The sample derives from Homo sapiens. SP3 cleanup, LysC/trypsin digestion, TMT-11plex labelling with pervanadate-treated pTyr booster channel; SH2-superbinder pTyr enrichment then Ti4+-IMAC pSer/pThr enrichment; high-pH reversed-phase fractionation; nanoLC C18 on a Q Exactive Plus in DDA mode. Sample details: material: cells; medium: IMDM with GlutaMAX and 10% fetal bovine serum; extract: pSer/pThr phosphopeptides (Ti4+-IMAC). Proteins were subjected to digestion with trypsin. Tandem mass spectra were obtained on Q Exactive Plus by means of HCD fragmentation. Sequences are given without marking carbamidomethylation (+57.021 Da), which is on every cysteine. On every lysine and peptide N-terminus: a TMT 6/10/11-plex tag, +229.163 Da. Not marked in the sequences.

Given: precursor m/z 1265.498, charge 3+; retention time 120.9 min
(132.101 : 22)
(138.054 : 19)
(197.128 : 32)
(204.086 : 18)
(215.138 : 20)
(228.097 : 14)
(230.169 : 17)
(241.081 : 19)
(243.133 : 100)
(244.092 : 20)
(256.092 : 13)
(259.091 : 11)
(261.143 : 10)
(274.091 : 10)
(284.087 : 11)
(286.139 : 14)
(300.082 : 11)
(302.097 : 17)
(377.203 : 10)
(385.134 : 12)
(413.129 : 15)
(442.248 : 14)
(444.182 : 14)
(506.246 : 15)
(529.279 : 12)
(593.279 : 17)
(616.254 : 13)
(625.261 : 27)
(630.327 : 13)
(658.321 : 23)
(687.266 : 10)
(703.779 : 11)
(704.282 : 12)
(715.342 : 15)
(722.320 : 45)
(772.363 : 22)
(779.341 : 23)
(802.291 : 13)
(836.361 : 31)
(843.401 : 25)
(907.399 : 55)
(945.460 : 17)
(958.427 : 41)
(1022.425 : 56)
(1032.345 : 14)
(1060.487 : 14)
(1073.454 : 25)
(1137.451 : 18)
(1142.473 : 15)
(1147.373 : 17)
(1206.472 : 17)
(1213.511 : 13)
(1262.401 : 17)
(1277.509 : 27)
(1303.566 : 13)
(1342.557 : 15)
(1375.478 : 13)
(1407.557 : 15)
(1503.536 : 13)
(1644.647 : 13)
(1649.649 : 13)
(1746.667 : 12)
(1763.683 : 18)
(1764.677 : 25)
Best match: M(ox)ESEGGADDS(ph)AEEGDLLDDDDNEDRGDDQLEL (prob. 0.99)
Modified residues: oxidation on M1 and phosphorylation on S10
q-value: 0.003
Precursor neutral mass: 3793.472 Da
Order taken from the database: S10-A11, E12-L17, N22-E23, R25-L30
Fragment assignments:
y1: 132.101
y2: 261.143
y8: 945.460
y9: 1060.487
y11: 1303.566
y15: 1763.683
b1: 377.203
b2: 506.246
b3: 593.279
b4: 722.320
b5: 779.341
b6: 836.361
b7: 907.399
b8: 1022.425
b9: 1137.451
b11: 1375.478
y2-H2O: 243.133
b2-CH4SO: 442.248
b3-CH4SO: 529.279
b4-CH4SO: 658.321
b5-CH4SO: 715.342
b6-CH4SO: 772.363
b7-CH4SO: 843.401
b8-CH4SO: 958.427
b9-CH4SO: 1073.454
b10-H3PO4: 1206.472
b11-H3PO4: 1277.509
int. EE-H2O: 241.081
int. NE: 244.092
int. EE: 259.091
int. GDL: 286.139
int. ADD: 302.097
int. DRGD: 444.182
tag ion: 230.169
y15 iso1: 1764.677